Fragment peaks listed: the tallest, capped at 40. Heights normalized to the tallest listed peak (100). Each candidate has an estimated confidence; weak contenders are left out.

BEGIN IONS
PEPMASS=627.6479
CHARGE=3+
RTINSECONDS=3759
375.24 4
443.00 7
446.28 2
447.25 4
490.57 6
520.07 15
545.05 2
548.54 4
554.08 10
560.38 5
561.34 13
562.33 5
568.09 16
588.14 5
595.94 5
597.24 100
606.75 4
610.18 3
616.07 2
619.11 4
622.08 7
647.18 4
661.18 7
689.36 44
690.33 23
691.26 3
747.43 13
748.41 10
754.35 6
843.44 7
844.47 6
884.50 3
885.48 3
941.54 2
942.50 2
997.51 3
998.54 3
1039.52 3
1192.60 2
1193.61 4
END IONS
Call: [+229.1629]-GC[+57.0215]IEPGPGHWGELSR (0.99)
Modified residues: a TMT 6/10/11-plex tag on the N-terminus and carbamidomethylation on C2 | Elemental formula: C79[13C]4H126N23[15N]O24S | Precursor error: +0.9 ppm | Matched intensity: 67% | Cleavages seen: 10 of 14 | Organism: Homo sapiens
Explained peaks:
- y3, 375.24
- y5, 561.34
- y6, 747.43
- y7, 884.50
- y7++, 443.00
- y8, 941.54
- y9++, 520.07
- y10++, 548.54
- y11, 1192.60
- y11++, 597.24
- b2, 447.25
- b3, 560.38
- b6, 843.44
- b8, 997.51
- b9++, 568.09
- b4 or b11++, 689.36
- y5 isotope, 562.33

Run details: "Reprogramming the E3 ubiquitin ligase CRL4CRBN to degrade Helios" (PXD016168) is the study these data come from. This one is from Homo sapiens. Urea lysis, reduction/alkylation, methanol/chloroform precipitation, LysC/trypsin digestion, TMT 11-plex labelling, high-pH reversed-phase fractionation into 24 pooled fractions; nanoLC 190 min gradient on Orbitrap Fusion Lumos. The sample: run type: fraction series; strain: Jurkat; material: cells; health: T-cell acute lymphoblastic leukemia cell line; time: 4 hours; tmt channels: vehicle (DMSO) x3, ALV1 1 µM, ALV2 1 µM; fraction: 23. The peptides result from digestion with trypsin. Spectra were recorded on Orbitrap Fusion Lumos using CID fragmentation. Low-resolution MS/MS; allow 0.5 m/z on fragment masses.